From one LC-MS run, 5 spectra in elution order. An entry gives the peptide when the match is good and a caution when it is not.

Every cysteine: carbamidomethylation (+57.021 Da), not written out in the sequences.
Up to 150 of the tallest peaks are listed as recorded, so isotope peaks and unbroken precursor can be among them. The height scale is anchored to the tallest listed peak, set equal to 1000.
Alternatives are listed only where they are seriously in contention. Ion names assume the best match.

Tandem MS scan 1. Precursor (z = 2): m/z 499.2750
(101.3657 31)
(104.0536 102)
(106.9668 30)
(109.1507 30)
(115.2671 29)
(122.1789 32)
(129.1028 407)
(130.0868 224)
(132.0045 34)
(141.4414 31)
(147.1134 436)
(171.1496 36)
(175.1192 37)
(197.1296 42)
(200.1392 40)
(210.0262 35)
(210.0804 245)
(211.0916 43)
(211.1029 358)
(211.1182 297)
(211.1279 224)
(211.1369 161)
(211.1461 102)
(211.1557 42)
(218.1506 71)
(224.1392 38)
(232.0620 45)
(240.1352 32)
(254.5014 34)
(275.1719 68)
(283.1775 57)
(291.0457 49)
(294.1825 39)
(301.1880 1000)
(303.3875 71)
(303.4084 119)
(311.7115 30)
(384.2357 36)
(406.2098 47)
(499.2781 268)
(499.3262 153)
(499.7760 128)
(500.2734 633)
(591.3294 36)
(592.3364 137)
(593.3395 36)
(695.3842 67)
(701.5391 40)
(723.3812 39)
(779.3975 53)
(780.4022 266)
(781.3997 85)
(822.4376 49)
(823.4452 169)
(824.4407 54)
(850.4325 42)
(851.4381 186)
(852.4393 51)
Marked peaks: no assignments
First choice: no reliable match

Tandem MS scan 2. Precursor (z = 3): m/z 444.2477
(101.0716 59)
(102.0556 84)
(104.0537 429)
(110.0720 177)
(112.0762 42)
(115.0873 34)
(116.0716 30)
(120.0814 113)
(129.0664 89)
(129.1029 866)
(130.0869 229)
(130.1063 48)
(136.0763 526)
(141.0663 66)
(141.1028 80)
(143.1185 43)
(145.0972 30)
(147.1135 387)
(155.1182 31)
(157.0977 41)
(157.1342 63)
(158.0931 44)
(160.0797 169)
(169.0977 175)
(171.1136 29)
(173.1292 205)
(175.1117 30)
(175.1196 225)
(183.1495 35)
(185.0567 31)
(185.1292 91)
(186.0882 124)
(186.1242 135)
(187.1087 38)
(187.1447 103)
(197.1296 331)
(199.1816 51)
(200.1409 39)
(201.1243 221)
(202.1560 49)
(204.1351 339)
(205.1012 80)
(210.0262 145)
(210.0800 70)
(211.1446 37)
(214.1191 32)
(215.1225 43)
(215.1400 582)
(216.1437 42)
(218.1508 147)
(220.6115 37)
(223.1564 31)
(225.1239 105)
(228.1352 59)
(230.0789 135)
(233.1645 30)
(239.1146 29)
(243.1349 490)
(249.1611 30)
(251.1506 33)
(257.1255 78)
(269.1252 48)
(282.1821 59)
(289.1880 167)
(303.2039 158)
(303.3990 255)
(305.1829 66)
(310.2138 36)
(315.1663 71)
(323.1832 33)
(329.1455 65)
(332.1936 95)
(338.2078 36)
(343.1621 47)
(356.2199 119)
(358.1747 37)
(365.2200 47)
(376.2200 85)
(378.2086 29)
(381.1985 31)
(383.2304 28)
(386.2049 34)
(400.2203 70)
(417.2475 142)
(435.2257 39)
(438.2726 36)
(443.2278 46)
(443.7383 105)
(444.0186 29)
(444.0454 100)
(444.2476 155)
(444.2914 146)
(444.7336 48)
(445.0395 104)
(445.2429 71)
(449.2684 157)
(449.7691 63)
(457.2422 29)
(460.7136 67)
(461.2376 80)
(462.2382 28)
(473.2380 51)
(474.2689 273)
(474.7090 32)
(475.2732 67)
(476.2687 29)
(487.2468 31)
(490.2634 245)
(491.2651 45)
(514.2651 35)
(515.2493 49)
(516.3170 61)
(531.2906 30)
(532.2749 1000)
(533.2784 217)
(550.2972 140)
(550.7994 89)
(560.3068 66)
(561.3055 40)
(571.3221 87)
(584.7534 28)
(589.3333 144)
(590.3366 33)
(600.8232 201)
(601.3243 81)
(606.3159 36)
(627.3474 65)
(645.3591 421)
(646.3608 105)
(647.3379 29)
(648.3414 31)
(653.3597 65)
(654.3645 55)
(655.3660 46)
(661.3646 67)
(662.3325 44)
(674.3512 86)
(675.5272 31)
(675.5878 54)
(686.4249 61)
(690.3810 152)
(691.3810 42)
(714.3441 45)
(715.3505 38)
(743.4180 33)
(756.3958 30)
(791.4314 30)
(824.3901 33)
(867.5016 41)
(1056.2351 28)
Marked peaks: no assignments
First choice: no peptide assigned

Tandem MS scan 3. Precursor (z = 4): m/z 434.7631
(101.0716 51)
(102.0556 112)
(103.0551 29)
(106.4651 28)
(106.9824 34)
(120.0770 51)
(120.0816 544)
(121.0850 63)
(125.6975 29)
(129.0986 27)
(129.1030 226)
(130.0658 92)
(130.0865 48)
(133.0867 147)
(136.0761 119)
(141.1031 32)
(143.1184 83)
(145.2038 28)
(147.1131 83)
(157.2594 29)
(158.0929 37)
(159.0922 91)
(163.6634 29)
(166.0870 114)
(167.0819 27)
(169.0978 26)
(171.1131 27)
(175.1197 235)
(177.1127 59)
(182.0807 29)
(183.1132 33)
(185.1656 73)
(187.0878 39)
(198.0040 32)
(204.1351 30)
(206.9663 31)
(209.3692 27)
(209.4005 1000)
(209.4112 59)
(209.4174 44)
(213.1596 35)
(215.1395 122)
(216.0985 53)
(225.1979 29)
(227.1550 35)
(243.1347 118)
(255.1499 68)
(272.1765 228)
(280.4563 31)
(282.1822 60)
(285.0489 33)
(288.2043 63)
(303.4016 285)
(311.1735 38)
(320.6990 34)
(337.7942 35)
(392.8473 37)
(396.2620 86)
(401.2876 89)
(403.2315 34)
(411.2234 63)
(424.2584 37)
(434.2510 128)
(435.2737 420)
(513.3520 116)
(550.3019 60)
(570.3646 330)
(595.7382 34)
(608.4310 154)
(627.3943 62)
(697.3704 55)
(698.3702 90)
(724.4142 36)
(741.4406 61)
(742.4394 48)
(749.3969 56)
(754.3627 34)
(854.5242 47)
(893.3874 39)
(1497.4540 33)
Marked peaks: no assignments
First choice: unidentified

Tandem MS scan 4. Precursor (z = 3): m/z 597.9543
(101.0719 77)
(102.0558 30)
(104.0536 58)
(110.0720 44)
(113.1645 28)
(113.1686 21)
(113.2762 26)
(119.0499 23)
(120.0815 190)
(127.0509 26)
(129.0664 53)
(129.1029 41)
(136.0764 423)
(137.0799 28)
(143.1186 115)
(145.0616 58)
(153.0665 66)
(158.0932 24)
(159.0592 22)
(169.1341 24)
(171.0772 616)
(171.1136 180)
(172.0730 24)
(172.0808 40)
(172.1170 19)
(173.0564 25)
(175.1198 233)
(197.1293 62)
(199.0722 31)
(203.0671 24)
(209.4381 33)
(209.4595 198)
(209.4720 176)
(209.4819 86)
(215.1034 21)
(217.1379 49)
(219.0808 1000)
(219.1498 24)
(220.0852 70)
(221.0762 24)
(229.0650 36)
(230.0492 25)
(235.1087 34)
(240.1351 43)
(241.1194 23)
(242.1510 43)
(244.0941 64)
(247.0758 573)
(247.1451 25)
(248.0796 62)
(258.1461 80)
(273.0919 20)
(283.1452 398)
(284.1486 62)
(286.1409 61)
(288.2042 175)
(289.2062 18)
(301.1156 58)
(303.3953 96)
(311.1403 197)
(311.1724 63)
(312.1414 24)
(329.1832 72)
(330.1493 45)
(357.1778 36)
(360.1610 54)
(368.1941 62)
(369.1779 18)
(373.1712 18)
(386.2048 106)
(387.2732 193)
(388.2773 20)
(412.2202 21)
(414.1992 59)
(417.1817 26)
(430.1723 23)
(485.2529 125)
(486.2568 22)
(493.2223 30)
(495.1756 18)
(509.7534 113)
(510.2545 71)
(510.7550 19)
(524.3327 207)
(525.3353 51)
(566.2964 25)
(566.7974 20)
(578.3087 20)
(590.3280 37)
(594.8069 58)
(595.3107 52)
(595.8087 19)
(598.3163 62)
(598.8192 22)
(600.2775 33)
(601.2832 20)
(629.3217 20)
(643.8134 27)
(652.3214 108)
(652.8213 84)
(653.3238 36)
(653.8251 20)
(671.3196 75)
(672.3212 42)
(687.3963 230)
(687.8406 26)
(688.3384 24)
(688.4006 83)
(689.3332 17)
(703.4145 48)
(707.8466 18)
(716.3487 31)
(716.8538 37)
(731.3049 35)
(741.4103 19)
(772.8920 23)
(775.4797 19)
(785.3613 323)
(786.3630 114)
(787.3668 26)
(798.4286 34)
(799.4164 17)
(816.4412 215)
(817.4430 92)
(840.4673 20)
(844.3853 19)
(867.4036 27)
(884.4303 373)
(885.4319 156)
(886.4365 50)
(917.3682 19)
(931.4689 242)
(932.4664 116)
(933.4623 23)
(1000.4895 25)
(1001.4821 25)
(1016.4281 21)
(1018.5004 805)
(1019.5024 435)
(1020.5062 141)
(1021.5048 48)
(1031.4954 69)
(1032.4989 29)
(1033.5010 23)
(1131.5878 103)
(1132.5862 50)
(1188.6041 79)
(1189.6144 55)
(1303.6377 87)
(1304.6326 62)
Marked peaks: no assignments
First choice: unknown

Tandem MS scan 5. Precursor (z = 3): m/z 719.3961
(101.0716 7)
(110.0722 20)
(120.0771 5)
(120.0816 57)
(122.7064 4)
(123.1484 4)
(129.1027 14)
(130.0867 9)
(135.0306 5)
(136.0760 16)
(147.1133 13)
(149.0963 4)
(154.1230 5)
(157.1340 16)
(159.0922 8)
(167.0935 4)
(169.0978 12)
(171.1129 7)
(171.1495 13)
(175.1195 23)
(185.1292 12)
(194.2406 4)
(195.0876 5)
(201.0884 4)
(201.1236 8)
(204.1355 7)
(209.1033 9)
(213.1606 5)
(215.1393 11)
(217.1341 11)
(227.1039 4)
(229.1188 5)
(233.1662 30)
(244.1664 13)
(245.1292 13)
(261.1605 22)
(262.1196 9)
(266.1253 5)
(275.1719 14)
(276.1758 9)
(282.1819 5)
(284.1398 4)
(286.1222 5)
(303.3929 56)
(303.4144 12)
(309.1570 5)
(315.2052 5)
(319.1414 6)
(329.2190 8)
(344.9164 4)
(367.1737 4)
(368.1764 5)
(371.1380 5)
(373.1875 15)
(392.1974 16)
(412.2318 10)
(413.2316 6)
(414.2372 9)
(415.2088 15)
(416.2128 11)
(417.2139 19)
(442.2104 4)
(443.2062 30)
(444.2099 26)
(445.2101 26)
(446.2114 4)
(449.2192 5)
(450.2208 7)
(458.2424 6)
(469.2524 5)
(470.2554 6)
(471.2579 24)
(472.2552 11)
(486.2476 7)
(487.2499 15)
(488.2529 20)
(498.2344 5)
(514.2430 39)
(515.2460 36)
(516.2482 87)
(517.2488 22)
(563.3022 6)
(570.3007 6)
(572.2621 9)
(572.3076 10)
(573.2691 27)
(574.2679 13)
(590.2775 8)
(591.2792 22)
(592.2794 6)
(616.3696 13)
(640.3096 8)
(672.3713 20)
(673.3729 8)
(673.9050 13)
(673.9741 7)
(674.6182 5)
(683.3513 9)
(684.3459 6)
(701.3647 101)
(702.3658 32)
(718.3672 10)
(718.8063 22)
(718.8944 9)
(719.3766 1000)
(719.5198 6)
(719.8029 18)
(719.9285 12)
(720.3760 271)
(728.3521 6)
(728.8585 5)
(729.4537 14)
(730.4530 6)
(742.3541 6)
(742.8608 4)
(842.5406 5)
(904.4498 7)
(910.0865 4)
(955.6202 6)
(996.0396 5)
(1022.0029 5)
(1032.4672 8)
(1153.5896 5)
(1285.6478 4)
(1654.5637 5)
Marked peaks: no assignments
First choice: unidentified

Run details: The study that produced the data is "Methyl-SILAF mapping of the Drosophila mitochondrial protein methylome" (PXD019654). Organism: Drosophila melanogaster. Digestion: trypsin. The experiment used HCD for fragmentation.